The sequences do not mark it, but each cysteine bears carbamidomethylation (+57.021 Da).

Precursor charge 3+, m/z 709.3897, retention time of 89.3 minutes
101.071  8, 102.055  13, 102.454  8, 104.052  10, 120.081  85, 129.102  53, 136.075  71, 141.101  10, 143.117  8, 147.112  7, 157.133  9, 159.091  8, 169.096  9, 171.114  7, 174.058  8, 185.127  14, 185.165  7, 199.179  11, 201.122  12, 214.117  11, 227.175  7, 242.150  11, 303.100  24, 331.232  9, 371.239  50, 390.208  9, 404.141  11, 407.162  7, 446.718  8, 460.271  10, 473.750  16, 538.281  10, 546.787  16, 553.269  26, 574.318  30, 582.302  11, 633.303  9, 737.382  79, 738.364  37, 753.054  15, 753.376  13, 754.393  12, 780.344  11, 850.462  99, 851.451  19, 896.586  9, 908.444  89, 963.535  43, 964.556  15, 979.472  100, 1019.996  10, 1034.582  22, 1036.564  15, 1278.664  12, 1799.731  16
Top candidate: QEYVAFLGALALIYNEALK
Probability correct: 99%
Monoisotopic mass: 2125.1459 Da
Share of listed intensity explained: 63%
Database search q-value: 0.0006
Taxon: Mus musculus
Neutral mass: 2125.147 Da
Marked peaks: 979.47 = b9, 850.46 = y7, 908.44 = b8, 120.08 = imm(F), 737.38 = y6, 136.08 = imm(Y), 129.10 = y1-H2O, 963.54 = y8, 574.32 = y5, 1034.58 = y9, 185.13 = internal AL, 102.06 = imm(E), 242.15 = internal LGA, 404.14 = b3-NH3, 199.18 = internal LI-CO, 460.27 = y4, 331.23 = y3, 157.13 = internal AL-CO, 101.07 = a1, 227.18 = internal LI, 147.11 = y1

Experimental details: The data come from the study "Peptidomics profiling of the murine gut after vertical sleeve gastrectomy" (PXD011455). The sample was sourced from Mus musculus. Sample conditions: extract: 80% acetonitrile supernatant, HLB solid phase extraction, reduced and alkylated peptides. Digestion enzyme: none used. Note that the instrument was Q Exactive.